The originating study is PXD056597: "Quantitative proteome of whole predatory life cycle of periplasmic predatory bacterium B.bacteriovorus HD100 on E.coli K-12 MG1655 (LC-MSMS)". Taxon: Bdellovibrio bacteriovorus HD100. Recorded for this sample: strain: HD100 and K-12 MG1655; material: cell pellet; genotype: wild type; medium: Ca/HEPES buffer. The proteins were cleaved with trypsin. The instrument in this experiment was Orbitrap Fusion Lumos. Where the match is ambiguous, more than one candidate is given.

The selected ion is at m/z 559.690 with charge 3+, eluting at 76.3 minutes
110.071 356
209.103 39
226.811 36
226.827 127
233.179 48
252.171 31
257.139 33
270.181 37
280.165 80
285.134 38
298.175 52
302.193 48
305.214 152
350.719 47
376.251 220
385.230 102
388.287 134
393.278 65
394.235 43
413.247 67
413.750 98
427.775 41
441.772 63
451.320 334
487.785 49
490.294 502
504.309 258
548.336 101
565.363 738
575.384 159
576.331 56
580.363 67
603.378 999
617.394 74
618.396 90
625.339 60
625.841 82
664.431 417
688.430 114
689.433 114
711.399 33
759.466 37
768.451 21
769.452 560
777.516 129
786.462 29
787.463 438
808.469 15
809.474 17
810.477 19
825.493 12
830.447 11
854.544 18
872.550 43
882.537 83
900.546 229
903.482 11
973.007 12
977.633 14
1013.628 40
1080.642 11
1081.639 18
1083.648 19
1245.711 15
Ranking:
1. [+304.2071]-ANIPSILVNK[+304.2071] (prob. 65%)
2. [+304.2071]-ANIPSIIVNK[+304.2071] (prob. 35%)
The sequence fits with Ile and with Leu.
Measured neutral mass: 1676.048 Da
Fragment ions, taking the likeliest candidate: [(603.378, "b_3"), (565.363, "y_2"), (769.452, "b_5-18"), (490.294, "b_2"), (787.463, "b_5"), (664.431, "y_3"), (451.320, "y_1"), (900.546, "b_6"), (376.251, "b_1"), (575.384, "a_3"), (305.214, "tag ion"), (777.516, "y_4"), (548.336, "y_2-17"), (882.537, "b_6-18"), (280.165, "internal IPS-18"), (298.175, "internal IPS"), (872.550, "a_6"), (1013.628, "b_7"), (759.466, "a_5"), (977.633, "y_6")]
Likely also present: [+304.2071]-AQIAHFFEHYK[+304.2071]DLEK[+304.2071], 5+, precursor 558.52. Ions: b_2 504.309, y_2 580.363, b_3 617.394, b_4 688.430, y_4 808.469, b_5 825.493